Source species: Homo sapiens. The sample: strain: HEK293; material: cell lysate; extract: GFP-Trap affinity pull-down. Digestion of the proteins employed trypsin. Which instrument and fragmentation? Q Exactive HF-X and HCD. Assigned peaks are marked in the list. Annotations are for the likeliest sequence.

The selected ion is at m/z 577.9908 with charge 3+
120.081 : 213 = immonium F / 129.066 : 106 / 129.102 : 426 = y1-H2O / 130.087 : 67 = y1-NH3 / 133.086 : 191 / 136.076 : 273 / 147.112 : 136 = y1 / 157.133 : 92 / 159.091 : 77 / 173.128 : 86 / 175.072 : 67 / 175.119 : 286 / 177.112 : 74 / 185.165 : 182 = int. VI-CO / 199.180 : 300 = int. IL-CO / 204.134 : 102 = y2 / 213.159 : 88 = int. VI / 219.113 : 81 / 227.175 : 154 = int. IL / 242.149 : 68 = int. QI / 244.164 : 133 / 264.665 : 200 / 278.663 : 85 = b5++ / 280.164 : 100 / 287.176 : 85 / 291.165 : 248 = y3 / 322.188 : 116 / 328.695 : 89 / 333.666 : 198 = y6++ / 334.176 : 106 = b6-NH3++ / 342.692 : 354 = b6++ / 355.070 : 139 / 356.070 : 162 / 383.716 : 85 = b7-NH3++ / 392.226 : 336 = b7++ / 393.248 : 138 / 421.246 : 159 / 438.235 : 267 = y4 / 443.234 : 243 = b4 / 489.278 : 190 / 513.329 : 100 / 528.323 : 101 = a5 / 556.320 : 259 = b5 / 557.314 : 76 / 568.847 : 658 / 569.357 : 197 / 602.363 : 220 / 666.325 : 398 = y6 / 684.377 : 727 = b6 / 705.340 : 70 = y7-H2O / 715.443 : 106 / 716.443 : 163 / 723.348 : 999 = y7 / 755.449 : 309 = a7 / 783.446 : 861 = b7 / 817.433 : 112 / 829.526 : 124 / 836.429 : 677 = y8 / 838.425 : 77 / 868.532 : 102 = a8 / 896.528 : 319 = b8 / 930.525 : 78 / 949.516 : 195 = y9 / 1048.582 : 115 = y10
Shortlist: {"TRGQIQVILGPMFSGK": "99%"}
PTMs: none
Bond coverage: 11 of 15
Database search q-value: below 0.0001
Protein match: Thymidine kinase, cytosolic (TK1, P04183)
Observed mass: 1730.951 Da